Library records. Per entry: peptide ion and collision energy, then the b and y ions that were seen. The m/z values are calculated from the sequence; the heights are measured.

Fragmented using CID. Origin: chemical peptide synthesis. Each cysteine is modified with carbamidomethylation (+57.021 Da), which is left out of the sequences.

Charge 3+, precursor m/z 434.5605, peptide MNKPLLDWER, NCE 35
152.584=1% [y2²⁺]
175.119=3% [y1]
236.123=1% [b4²⁺]
246.091=5% [b2]
292.665=1% [b5²⁺]
303.138=6% [y4²⁺]
304.162=6% [y2]
349.207=8% [b6²⁺]
359.680=3% [y5²⁺]
374.186=1% [b3]
406.720=11% [b7²⁺]
416.222=2% [y6²⁺]
464.748=3% [y7²⁺]
471.238=1% [b4]
490.241=13% [y3]
528.795=18% [y8²⁺]
564.281=1% [b9²⁺]
584.323=4% [b5]
585.817=100% [y9²⁺]
605.268=24% [y4]
697.407=3% [b6]
718.352=3% [y5]
812.433=1% [b7]
831.436=1% [y6]
928.489=6% [y7]
998.513=1% [b8]

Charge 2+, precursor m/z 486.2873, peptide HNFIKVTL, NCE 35
233.150=66% [y2]
252.109=59% [b2]
256.634=1% [b4²⁺]
287.202=1% [y5²⁺]
320.682=3% [b5²⁺]
332.218=9% [y3]
370.216=30% [b6²⁺]
399.178=22% [b3]
417.758=1% [y7²⁺]
420.740=100% [b7²⁺]
460.313=20% [y4]
512.262=49% [b4]
573.397=23% [y5]
640.357=36% [b5]
720.465=69% [y6]
739.425=44% [b6]
834.508=58% [y7]
840.473=10% [b7]

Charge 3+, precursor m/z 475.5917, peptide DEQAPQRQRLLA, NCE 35
203.139=5% [y2]
245.077=19% [b2]
316.223=2% [y3]
373.135=11% [b3]
413.196=4% [b7²⁺]
442.775=4% [y7²⁺]
444.173=18% [b4]
477.225=1% [b8²⁺]
491.301=23% [y8²⁺]
526.820=51% [y9²⁺]
541.225=1% [b5]
555.276=4% [b9²⁺]
590.849=100% [y10²⁺]
611.818=5% [b10²⁺]
655.370=1% [y11²⁺]
668.360=13% [b11²⁺]
669.284=60% [b6]
756.484=1% [y6]
825.385=1% [b7]
1109.545=1% [b9]

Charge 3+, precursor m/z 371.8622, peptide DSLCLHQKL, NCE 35
132.102=17% [y1]
194.631=1% [y3²⁺]
203.066=17% [b2]
260.197=2% [y2]
263.161=4% [y4²⁺]
316.150=2% [b3]
319.703=14% [y5²⁺]
363.666=96% [b6²⁺]
388.255=2% [y3]
399.718=100% [y6²⁺]
456.260=83% [y7²⁺]
476.181=2% [b4]
491.742=11% [b8²⁺]
499.776=16% [y8²⁺]
525.314=2% [y4]
589.265=1% [b5]
638.398=1% [y5]
798.429=1% [y6]
854.383=1% [b7]

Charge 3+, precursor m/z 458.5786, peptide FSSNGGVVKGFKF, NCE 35
166.086=5% [y1]
221.128=1% [y3²⁺]
235.108=11% [b2]
294.181=1% [y2]
313.687=1% [y5²⁺]
322.140=1% [b3]
363.221=2% [y6²⁺]
412.755=1% [y7²⁺]
436.183=3% [b4]
438.732=3% [b9²⁺]
441.250=8% [y3]
441.266=8% [y8²⁺]
467.243=1% [b10²⁺]
469.777=3% [y9²⁺]
493.204=1% [b5]
498.271=2% [y4]
526.798=5% [y10²⁺]
540.777=1% [b11²⁺]
550.226=1% [b6]
570.314=100% [y11²⁺]
604.825=9% [b12²⁺]
613.830=49% [y12²⁺]
626.366=1% [y5]
725.434=1% [y6]
748.362=3% [b8]
824.503=1% [y7]
881.524=1% [y8]
933.479=1% [b10]
938.546=1% [y9]
1052.589=1% [y10]
1080.547=1% [b11]

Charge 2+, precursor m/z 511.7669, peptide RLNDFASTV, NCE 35
219.134=49% [y2]
250.135=1% [b4²⁺]
270.192=7% [b2]
306.166=39% [y3]
359.188=15% [b6²⁺]
377.203=9% [y4]
384.235=4% [b3]
453.227=100% [b8²⁺]
499.262=10% [b4]
524.271=4% [y5]
639.298=1% [y6]
646.331=20% [b5]
717.368=89% [b6]
753.341=2% [y7]
804.400=98% [b7]
866.425=1% [y8]
905.448=54% [b8]

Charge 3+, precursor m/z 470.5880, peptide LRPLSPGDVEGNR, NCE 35
175.119=4% [y1]
184.126=1% [b3²⁺]
238.117=3% [y4²⁺]
270.192=23% [b2]
284.184=9% [b5²⁺]
287.651=21% [y5²⁺]
289.162=4% [y2]
332.711=8% [b6²⁺]
345.164=6% [y6²⁺]
346.183=95% [y3]
361.221=16% [b7²⁺]
367.245=1% [b3]
422.201=100% [y8²⁺]
465.717=1% [y9²⁺]
475.226=26% [y4]
480.329=12% [b4]
522.259=1% [y10²⁺]
561.301=7% [b11²⁺]
567.361=79% [b5]
570.786=11% [y11²⁺]
574.294=23% [y5]
618.323=2% [b12²⁺]
648.836=2% [y12²⁺]
664.414=1% [b6]
689.321=7% [y6]
721.436=7% [b7]
746.343=9% [y7]
836.462=25% [b8]
843.396=4% [y8]
930.428=1% [y9]
935.531=4% [b9]

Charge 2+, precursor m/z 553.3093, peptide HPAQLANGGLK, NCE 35
235.119=57% [b2]
260.197=1% [y2]
274.153=1% [b5²⁺]
280.164=1% [y6²⁺]
306.156=1% [b3]
317.218=1% [y3]
374.240=2% [y4]
395.204=1% [b8²⁺]
400.735=1% [y8²⁺]
423.714=1% [b9²⁺]
434.215=1% [b4]
436.253=1% [y9²⁺]
484.780=100% [y10²⁺]
488.283=3% [y5]
547.299=2% [b5]
559.320=4% [y6]
618.336=2% [b6]
672.404=6% [y7]
732.379=1% [b7]
789.400=1% [b8]
800.462=14% [y8]
846.422=2% [b9]
871.500=89% [y9]
959.506=6% [b10]
968.552=22% [y10]

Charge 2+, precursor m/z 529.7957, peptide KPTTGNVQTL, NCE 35
226.155=7% [b2]
233.150=52% [y2]
243.140=1% [b5²⁺]
300.161=1% [b6²⁺]
327.203=4% [b3]
349.695=2% [b7²⁺]
361.208=12% [y3]
413.725=6% [b8²⁺]
428.250=5% [b4]
460.277=3% [y4]
464.248=66% [b9²⁺]
485.272=3% [b5]
574.320=1% [y5]
599.315=11% [b6]
631.341=2% [y6]
698.383=43% [b7]
732.389=4% [y7]
826.442=100% [b8]
833.436=5% [y8]
927.489=12% [b9]
930.489=1% [y9]

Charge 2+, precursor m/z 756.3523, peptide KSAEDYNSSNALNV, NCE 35
216.134=1% [b2]
232.129=14% [y2]
287.171=1% [b3]
345.213=8% [y3]
416.214=10% [b4]
416.250=10% [y4]
448.193=1% [b8²⁺]
530.293=5% [y5]
531.241=12% [b5]
548.731=2% [b10²⁺]
584.249=32% [b11²⁺]
617.325=6% [y6]
640.791=24% [b12²⁺]
694.304=21% [b6]
697.813=69% [b13²⁺]
704.357=10% [y7]
808.347=20% [b7]
818.400=10% [y8]
895.379=15% [b8]
981.464=7% [y9]
982.411=15% [b9]
1096.454=22% [b10]
1096.491=22% [y10]
1167.491=37% [b11]
1225.533=2% [y11]
1280.575=100% [b12]
1296.570=2% [y12]
1383.602=1% [y13]
1394.618=1% [b13]